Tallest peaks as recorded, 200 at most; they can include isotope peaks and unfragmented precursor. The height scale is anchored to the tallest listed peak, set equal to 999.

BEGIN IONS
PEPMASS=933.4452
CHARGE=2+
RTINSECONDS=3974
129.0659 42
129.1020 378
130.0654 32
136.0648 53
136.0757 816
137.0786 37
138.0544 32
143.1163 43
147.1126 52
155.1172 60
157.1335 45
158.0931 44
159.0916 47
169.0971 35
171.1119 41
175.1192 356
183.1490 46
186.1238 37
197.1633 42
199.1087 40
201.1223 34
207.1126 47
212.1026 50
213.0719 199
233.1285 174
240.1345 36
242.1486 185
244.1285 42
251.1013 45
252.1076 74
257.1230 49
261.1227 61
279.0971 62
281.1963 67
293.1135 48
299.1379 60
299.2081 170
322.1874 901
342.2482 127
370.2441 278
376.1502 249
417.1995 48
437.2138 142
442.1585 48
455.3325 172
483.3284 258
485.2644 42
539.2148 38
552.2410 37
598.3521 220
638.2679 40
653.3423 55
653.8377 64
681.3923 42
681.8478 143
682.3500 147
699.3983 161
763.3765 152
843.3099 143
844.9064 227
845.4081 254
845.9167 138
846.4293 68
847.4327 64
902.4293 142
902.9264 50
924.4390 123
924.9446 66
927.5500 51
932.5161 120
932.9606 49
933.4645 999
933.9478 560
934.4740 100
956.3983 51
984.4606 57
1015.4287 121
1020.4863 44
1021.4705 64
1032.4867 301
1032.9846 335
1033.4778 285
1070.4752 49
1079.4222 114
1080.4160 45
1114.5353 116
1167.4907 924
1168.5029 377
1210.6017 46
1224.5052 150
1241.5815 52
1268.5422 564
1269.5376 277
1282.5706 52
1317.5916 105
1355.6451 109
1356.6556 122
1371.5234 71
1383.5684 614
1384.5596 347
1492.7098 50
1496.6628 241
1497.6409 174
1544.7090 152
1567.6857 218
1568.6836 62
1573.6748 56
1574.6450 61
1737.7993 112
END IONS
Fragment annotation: 175.12 y1; 322.19 y2; 437.21 y3; 552.24 y4; 843.31 y6; 956.40 y7; 1167.49 y9; 1268.54 y10; 1383.57 y11; 1496.66 y12; 1567.69 y13; 1737.80 y15; 186.12 b2; 299.21 b3; 370.24 b4; 483.33 b5; 598.35 b6; 699.40 b7; 1544.71 b14; 158.09 y1-NH3; 169.10 b2-NH3; 281.20 b3-H2O; 681.39 b7-H2O; 342.25 a4; 455.33 a5; 924.44 p-H2O(2+); 143.12 internal-GL-CO; 171.11 internal-GL; 199.11 internal-TP; 212.10 internal-PN; 242.15 internal-GLA; 924.94 p-H2O(2+) iso1; 1168.50 y9 iso1; 1269.54 y10 iso1; 1568.68 y13 iso1
Matches:
#1 KGLAIDTPNLMC(+57.02)DDFR	0.99
Formula: C79H128N22O26S2 | Monoisotopic mass: 1864.8812 Da | Matched intensity: 44% | Bonds covered: 13 of 15 | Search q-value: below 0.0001 | Species: Dreissena polymorpha

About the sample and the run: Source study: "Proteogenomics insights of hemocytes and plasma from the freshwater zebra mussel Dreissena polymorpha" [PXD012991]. The sample derives from Dreissena polymorpha. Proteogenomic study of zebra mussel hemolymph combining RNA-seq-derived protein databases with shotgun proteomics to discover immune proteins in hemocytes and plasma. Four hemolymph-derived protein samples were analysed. The digestion used trypsin. Mass spectrometer used: Q Exactive.